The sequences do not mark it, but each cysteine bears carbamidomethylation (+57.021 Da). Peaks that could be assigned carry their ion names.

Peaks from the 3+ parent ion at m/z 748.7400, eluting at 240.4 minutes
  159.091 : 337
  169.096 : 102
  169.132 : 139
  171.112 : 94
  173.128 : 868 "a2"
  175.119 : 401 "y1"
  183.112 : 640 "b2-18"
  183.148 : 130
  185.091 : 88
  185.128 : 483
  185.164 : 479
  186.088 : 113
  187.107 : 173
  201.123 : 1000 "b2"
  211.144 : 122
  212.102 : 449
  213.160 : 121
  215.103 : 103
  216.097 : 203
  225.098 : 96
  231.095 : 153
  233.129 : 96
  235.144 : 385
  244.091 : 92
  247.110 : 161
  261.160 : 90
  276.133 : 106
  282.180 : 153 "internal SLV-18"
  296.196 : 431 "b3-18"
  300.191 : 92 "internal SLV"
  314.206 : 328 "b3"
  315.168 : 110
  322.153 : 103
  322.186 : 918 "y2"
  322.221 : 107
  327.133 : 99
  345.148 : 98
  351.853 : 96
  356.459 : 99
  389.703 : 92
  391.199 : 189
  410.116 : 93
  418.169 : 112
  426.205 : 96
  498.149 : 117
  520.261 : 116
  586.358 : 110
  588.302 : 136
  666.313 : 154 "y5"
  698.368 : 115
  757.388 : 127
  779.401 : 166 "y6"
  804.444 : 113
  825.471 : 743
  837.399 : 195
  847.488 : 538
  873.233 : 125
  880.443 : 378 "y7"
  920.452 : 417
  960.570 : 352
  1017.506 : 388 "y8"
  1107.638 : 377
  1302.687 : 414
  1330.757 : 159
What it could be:
1) LSLVDVSQVSVVHTLQTDFR with an M+1 precursor, 90%
Formula: C99H163N27O32
Monoisotopic mass: 2242.1957 Da
Matched intensity: 38%
Backbone bonds with an ion: 8 of 19
Residues whose order the peaks leave open: L1-S2, V4-V12, Q16-D18

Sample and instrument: Biological source: Homo sapiens. Experimental condition: material: eutopic endometrial stromal cells; clinical group: control (no endometriosis); method: SILAC spike-in standard, Q Exactive LC-MS/MS. Enzyme: trypsin. How were the ions fragmented? By HCD.